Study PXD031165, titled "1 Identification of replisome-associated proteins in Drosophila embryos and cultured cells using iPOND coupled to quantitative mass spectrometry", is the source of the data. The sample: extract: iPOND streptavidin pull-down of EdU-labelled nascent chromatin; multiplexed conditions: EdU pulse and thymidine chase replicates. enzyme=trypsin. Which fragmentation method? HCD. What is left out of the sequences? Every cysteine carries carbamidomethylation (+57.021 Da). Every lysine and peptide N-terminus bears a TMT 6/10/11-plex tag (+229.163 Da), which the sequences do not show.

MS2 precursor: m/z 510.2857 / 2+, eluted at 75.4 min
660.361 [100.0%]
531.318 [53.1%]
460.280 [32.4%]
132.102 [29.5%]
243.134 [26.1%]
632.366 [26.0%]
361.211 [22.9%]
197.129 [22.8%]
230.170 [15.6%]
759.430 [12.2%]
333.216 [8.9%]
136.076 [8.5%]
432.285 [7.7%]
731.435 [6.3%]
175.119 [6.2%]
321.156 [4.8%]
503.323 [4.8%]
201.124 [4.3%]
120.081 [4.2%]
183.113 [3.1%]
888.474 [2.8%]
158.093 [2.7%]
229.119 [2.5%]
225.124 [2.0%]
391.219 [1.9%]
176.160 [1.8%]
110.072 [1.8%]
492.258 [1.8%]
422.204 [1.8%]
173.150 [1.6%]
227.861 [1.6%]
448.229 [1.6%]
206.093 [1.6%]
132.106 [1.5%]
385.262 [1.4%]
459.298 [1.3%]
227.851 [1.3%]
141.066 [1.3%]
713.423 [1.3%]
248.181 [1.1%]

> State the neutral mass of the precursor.
Result 1018.557 Da; calc: (m/z − 1.00728) × 2.

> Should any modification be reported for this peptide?
No modification to report.

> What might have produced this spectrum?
{"MVAEVEL": "confident, 99%"}

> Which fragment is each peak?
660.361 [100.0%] b(4)
531.318 [53.1%] b(3)
460.280 [32.4%] b(2)
132.102 [29.5%] y(1)
243.134 [26.1%] y(2)-18
632.366 [26.0%] a(4)
361.211 [22.9%] b(1)
197.129 [22.8%] none
230.170 [15.6%] whole tag
759.430 [12.2%] b(5)
333.216 [8.9%] a(1)
136.076 [8.5%] none
432.285 [7.7%] a(2)
731.435 [6.3%] a(5)
175.119 [6.2%] none
321.156 [4.8%] none
503.323 [4.8%] a(3)
201.124 [4.3%] int. EV-28
120.081 [4.2%] none
183.113 [3.1%] none
888.474 [2.8%] b(6)
158.093 [2.7%] none
229.119 [2.5%] int. EV
225.124 [2.0%] none
391.219 [1.9%] none
176.160 [1.8%] none
110.072 [1.8%] none
492.258 [1.8%] none
422.204 [1.8%] none
173.150 [1.6%] none
227.861 [1.6%] none
448.229 [1.6%] none
206.093 [1.6%] none
132.106 [1.5%] none
385.262 [1.4%] none
459.298 [1.3%] none
227.851 [1.3%] none
141.066 [1.3%] none
713.423 [1.3%] none
248.181 [1.1%] none

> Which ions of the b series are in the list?
b1, b2, b3, b4, b5 and b6.

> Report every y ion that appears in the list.
y1.